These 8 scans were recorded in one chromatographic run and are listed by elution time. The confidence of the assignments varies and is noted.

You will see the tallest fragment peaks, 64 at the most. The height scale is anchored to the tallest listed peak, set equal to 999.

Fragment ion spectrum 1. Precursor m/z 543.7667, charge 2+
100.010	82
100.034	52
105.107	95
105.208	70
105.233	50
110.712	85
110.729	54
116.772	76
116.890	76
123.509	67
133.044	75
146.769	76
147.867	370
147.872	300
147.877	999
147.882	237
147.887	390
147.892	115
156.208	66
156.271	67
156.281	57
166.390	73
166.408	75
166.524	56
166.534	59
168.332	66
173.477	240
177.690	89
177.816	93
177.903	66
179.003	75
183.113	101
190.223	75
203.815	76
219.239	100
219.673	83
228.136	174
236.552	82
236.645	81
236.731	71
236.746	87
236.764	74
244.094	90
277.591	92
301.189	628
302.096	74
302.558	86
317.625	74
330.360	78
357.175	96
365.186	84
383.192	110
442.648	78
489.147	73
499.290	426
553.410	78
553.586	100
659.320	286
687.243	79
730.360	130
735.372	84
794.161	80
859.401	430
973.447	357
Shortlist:
1. INEAC[Carbamidomethyl]PTPGK 0.99
Calculated monoisotopic mass: 1085.5175 Da
Bond coverage: 6 of 9
Observed mass: 1085.519 Da
Order taken from the database: P6-T7, P8-K10
Identified fragments: 133.04 immonium C(cam) | 228.14 b_2 | 301.19 y_3 | 357.18 b_3 | 499.29 y_5 | 659.32 y_6 | 730.36 y_7 | 859.40 y_8 | 973.45 y_9

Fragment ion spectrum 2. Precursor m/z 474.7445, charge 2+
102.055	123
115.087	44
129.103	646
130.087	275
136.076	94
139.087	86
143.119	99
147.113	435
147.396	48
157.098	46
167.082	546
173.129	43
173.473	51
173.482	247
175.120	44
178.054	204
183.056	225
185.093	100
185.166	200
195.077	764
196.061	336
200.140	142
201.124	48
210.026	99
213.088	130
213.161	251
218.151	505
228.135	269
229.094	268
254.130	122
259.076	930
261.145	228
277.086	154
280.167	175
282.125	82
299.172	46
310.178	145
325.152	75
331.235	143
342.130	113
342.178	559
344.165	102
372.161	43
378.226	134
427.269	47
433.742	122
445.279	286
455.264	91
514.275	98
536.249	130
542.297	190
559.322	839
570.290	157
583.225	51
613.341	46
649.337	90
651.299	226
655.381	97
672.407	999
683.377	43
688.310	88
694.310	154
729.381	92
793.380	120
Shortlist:
1. EM[Oxidation]INNIAK 0.99
Calculated monoisotopic mass: 947.4746 Da
Bond coverage: 6 of 7
Observed mass: 947.474 Da
Order taken from the database: E1-M2
Identified fragments: 102.06 a_1 | 129.10 y_1-H2O | 130.09 y_1-NH3 | 147.11 y_1 | 200.14 y_2-H2O | 201.12 y_2-NH3 | 213.09 b_2-CH4SO | 218.15 y_2 | 259.08 b_2-H2O | 277.09 b_2 | 280.17 y_5^2 | 299.17 internal NIA | 331.24 y_3 | 342.18 internal INN | 372.16 b_3-H2O | 427.27 y_4-H2O | 445.28 y_4 | 455.26 internal INNI | 542.30 y_5-NH3 | 559.32 y_5 | 655.38 y_6-NH3 | 672.41 y_6

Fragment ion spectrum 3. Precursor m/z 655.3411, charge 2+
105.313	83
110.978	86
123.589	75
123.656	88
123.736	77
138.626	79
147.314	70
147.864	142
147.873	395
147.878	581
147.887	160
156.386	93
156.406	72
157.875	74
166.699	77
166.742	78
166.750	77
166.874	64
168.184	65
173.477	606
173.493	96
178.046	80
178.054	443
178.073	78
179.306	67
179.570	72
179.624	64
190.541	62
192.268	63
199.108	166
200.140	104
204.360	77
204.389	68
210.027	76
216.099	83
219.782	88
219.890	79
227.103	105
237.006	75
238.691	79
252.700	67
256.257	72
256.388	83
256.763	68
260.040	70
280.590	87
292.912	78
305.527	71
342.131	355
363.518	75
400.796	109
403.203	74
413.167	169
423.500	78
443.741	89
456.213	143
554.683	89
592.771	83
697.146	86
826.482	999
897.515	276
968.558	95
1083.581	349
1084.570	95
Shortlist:
1. PEDAAPLAEQIR 0.70
Observed mass: 1308.668 Da
Identified fragments: 199.11 a_2 | 227.10 b_2 | 342.13 b_3 | 413.17 b_4 | 826.48 y_7 | 897.52 y_8 | 968.56 y_9 | 1083.58 y_10

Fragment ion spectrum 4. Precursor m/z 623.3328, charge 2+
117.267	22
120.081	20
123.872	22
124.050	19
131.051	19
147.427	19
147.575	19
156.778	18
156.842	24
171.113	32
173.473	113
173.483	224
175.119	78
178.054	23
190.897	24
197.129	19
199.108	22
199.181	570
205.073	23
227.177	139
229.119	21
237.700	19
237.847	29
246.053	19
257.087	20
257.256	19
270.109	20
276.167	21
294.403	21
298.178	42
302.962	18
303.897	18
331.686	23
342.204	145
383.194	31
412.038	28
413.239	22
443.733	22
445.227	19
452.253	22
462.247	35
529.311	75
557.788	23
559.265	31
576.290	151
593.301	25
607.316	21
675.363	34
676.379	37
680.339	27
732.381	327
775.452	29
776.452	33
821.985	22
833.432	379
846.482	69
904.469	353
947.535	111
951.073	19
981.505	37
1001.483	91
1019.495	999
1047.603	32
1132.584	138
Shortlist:
1. ILDATGVNWTR 0.99
Calculated monoisotopic mass: 1244.6513 Da
Bond coverage: 10 of 10
Observed mass: 1244.651 Da
Order taken from the database: none
Identified fragments: 175.12 y_1 | 199.18 a_2 | 227.18 b_2 | 229.12 internal LD | 276.17 y_2 | 342.20 b_3 | 413.24 b_4 | 443.73 y_8-H2O^2 | 445.23 y_3-NH3 | 462.25 y_3 | 557.79 y_10-H2O^2 | 559.27 y_4-NH3 | 576.29 y_4 | 675.36 y_5 | 732.38 y_6 | 833.43 y_7 | 904.47 y_8 | 1001.48 y_9-H2O | 1019.50 y_9 | 1132.58 y_10

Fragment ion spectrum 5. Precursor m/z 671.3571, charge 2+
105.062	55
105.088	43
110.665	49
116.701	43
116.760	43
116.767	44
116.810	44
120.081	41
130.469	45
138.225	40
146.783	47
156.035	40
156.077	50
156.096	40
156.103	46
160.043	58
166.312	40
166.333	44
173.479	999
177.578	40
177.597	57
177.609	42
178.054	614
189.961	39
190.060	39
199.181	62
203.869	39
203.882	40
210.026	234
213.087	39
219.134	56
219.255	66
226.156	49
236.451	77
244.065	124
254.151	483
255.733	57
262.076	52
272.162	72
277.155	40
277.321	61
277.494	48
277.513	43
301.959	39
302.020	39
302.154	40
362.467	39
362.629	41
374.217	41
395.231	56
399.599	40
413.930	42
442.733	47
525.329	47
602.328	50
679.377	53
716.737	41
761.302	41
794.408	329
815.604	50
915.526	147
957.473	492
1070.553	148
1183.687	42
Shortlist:
1. GTIIYN[Deamidated]GNITFK 0.75
Observed mass: 1340.700 Da
Identified fragments: 120.08 immonium F | 254.15 b_3-H2O | 272.16 b_3 | 277.16 y_2-NH3 | 395.23 y_3 | 679.38 y_6 | 794.41 y_7 | 957.47 y_8 | 1070.55 y_9

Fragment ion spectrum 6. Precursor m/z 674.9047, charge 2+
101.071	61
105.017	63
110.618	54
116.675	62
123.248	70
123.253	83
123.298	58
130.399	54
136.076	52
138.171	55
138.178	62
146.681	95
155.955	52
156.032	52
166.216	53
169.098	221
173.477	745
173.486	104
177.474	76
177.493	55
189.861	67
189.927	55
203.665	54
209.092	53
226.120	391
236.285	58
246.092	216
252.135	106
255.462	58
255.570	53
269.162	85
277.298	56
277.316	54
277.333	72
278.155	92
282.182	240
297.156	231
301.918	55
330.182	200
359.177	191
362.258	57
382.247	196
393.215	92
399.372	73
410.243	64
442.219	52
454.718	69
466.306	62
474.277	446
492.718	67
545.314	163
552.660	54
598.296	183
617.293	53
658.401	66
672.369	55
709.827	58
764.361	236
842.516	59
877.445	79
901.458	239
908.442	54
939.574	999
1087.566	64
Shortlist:
1. [Carbamidomethyl]-APALPLALAPVMK 0.60
Observed mass: 1347.795 Da
Identified fragments: 101.07 a_1 | 226.12 b_2 | 269.16 a_3 | 278.16 y_2 | 282.18 internal PAL | 297.16 b_3 | 382.25 a_4 | 410.24 b_4 | 466.31 internal PLALA | 474.28 y_4 | 545.31 y_5 | 658.40 y_6 | 842.52 y_8 | 939.57 y_9

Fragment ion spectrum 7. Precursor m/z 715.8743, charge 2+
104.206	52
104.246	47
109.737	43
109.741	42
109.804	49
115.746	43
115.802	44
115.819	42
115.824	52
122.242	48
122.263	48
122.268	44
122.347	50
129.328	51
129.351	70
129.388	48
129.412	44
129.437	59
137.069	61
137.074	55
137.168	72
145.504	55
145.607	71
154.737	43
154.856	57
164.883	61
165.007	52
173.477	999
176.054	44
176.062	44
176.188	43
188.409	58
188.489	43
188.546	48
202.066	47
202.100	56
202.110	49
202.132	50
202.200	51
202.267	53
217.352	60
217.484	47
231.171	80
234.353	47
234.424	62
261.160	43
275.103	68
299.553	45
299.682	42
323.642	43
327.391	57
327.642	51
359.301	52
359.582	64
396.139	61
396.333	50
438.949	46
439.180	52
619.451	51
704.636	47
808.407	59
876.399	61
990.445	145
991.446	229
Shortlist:
1. FLEDLEENPLLV 0.70
Observed mass: 1429.734 Da
Identified fragments: 231.17 y_2 | 261.16 b_2 | 876.40 b_7 | 990.45 b_8

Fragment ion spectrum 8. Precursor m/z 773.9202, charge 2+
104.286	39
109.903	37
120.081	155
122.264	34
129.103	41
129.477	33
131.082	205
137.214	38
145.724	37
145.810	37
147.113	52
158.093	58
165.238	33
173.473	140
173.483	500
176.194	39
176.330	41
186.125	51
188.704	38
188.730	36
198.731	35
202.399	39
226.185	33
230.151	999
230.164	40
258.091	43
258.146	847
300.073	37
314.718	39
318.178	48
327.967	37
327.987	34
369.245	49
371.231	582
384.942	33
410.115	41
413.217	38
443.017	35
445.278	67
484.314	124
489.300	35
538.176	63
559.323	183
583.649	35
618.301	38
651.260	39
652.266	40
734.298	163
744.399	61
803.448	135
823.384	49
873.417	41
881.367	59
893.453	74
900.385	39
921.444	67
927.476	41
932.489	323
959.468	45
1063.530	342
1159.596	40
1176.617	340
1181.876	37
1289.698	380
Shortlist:
1. [Carbamidomethyl]-TVILMEMINNIAK 0.65
Observed mass: 1545.826 Da
Identified fragments: 129.10 y_1-H2O | 131.08 a_1 | 147.11 y_1 | 230.15 a_2 | 258.15 b_2 | 371.23 b_3 | 413.22 internal NNIA | 445.28 y_4 | 484.31 b_4 | 559.32 y_5 | 744.40 b_6 | 803.45 y_7 | 932.49 y_8 | 1063.53 y_9 | 1159.60 y_10-NH3 | 1176.62 y_10 | 1289.70 y_11

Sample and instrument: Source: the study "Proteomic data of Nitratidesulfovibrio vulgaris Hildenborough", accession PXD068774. Organism: Nitratidesulfovibrio vulgaris str. Hildenborough. Cell pellets freeze-thaw lysed, deoxycholate, DTT/IAA, in-solution trypsin digestion, BSA spike, C18 ziptip desalting; nanoLC C18 120-min gradient, Orbitrap Fusion positive mode, CID MS2 in ion trap, label-free. Sample conditions: strain: Hildenborough DSM 644; material: whole cell pellet; treatment: no sulfamethoxazole; dose: 0 µM; medium: hydrogen, acetate, sulfate; time: day 31, late stationary phase; extract: tryptic digest of crude extract. The digestion used trypsin. Acquisition details: instrument Orbitrap Fusion, fragmentation HCD.